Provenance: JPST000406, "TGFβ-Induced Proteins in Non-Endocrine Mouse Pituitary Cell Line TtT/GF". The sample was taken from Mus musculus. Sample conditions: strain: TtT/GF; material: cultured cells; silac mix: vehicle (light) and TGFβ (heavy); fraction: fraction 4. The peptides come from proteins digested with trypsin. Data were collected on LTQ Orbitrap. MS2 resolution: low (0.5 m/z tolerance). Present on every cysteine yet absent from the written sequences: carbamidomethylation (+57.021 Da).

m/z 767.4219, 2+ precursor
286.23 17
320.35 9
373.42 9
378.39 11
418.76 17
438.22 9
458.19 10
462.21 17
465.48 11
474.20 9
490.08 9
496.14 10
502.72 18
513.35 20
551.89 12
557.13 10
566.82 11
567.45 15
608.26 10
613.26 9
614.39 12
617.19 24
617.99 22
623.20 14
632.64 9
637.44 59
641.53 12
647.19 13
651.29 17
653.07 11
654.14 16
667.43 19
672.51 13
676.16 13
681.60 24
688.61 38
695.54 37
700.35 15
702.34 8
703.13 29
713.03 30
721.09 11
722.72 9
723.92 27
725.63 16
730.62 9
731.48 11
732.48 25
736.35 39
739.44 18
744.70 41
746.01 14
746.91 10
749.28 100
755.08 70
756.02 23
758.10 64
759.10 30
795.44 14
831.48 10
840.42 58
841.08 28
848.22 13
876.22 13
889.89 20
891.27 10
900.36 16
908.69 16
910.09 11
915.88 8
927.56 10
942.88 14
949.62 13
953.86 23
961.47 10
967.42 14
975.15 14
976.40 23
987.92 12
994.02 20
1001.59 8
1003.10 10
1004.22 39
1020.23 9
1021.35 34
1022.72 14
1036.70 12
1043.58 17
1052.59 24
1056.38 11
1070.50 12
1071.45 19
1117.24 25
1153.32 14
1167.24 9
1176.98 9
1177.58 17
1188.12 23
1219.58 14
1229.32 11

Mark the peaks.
[(513.35, "b6"), (567.45, "y4"), (608.26, "b7-H2O"), (688.61, "y12 2+"), (739.44, "b8"), (758.10, "p-H2O 2+"), (795.44, "y6"), (908.69, "y7"), (949.62, "b10-H2O"), (967.42, "b10"), (1021.35, "y8"), (1177.58, "y10")]

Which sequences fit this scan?
ASPTGVILDLWEAR[+6.0201] [99%]